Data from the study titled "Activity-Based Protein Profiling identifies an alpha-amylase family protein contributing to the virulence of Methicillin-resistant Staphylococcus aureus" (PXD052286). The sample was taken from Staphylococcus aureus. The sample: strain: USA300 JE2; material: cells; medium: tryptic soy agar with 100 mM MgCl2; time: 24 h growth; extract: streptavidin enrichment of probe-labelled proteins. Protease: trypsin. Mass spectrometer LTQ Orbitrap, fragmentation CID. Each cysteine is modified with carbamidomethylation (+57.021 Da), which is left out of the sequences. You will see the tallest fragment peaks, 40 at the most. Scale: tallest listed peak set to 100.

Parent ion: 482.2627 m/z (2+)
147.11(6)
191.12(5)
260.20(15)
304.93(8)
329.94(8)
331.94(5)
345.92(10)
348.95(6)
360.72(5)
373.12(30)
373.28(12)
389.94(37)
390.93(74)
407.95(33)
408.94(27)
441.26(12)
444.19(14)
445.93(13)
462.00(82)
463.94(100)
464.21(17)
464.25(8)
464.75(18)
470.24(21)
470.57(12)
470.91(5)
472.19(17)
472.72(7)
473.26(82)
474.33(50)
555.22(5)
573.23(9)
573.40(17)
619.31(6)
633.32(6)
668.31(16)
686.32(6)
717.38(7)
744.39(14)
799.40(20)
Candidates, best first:
  ENM(ox)VTIIK (prob. 99%)
Mods: oxidation on M3 | Calculated monoisotopic mass: 962.5107 Da | Explained intensity: 32% | Bonds covered: 6 of 7 | Order not fixed by the main ion series: E1-N2
Annotated peaks:
  473.26 p-H2O²⁺
  474.33 y4
  373.12 b3-H2O
  799.40 b7-H2O
  472.19 b4-H2O
  573.40 y5
  260.20 y2
  373.28 y3
  573.23 b5-H2O
  147.11 y1
  686.32 b6-H2O
  360.72 y6²⁺